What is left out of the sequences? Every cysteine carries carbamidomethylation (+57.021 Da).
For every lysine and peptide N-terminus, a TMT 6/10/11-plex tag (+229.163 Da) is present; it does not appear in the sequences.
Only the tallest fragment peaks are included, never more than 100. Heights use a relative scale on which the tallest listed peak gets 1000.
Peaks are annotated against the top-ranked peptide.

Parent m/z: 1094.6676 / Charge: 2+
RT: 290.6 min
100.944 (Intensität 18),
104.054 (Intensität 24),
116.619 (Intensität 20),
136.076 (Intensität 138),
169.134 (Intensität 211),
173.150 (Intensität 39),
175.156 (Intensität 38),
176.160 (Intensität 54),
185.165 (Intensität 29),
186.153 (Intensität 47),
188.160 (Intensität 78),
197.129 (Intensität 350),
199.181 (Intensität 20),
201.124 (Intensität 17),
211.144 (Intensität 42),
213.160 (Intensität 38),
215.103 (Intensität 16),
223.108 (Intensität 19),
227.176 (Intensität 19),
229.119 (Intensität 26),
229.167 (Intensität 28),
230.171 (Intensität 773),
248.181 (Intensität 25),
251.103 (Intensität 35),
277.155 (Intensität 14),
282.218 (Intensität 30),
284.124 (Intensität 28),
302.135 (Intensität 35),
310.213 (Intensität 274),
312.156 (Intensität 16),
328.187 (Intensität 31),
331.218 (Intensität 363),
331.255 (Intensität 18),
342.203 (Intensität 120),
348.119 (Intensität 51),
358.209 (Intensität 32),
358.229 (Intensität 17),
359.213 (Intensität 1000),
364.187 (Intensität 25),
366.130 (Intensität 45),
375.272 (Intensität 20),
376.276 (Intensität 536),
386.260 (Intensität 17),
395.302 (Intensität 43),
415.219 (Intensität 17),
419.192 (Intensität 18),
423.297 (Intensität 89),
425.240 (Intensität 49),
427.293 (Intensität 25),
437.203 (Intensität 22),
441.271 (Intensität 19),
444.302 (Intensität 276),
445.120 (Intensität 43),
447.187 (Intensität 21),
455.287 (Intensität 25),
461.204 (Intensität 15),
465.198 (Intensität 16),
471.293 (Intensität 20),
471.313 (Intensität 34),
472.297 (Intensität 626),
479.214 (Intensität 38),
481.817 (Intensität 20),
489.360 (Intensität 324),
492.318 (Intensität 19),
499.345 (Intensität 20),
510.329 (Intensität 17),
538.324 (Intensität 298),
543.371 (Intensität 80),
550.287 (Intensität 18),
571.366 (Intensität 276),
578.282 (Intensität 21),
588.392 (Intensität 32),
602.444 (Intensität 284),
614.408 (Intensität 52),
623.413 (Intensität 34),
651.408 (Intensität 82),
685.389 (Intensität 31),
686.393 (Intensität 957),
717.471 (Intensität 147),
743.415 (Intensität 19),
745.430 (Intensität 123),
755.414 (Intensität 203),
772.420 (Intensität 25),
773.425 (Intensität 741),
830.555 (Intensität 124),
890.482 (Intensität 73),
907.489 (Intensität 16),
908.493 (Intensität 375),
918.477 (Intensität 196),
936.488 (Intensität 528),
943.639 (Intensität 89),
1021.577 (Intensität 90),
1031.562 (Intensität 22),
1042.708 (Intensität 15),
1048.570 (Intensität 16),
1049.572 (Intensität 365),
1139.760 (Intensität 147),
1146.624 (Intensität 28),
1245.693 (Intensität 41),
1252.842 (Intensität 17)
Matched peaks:
* 376.276 = y1
* 489.360 = y2
* 602.444 = y3
* 717.471 = y4
* 830.555 = y5
* 943.639 = y6
* 1042.708 = y7
* 1139.760 = y8
* 1252.842 = y9
* 359.213 = b1
* 472.297 = b2
* 571.366 = b3
* 686.393 = b4
* 773.425 = b5
* 936.488 = b6
* 1049.572 = b7
* 1146.624 = b8
* 1245.693 = b9
* 755.414 = b5-H2O
* 918.477 = b6-H2O
* 1031.562 = b7-H2O
* 331.218 = a1
* 444.302 = a2
* 543.371 = a3
* 745.430 = a5
* 908.493 = a6
* 1021.577 = a7
* 169.134 = int. PV-CO
* 185.165 = int. IV-CO
* 197.129 = int. PV
* 199.181 = int. IL-CO
* 201.124 = int. LD-CO
* 211.144 = int. LP
* 213.160 = int. IV
* 215.103 = int. VD
* 223.108 = int. SY-CO
* 227.176 = int. IL
* 229.119 = int. LD
* 251.103 = int. SY
* 277.155 = int. YL
* 284.124 = int. VDS-H2O
* 302.135 = int. VDS
* 310.213 = int. LPV
* 328.187 = int. IVD
* 342.203 = int. ILD
* 348.119 = int. DSY-H2O
* 364.187 = int. SYL
* 366.130 = int. DSY
* 415.219 = int. IVDS
* 423.297 = int. LPVI
* 441.271 = int. VILD
* 455.287 = int. ILDI
* 465.198 = int. VDSY
* 479.214 = int. DSYL
* 538.324 = int. PVILD
* 651.408 = int. PVILDI
* 136.076 = immonium Y
* 230.171 = cleaved tag
Likeliest peptide: EIVDSYLPVILDIIK 0.99
Elemental formula: C98[13C]8H176N18[15N]2O28 | Calculated mass: 2187.3172 Da | Intensity explained: 90% | Bonds covered: 14 of 14 | From protein: Prosaposin (PSAP, P07602) | Position in protein: 108-122 | Neutral mass: 2187.321 Da | Order not fixed by the main ion series: none

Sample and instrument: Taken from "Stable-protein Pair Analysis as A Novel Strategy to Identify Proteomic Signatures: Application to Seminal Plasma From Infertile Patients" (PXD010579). The sample is from Homo sapiens. Experimental condition: material: seminal plasma. Protein cleavage by trypsin. The peptide ions were fragmented by HCD; the mass spectrometer was LTQ Orbitrap Velos.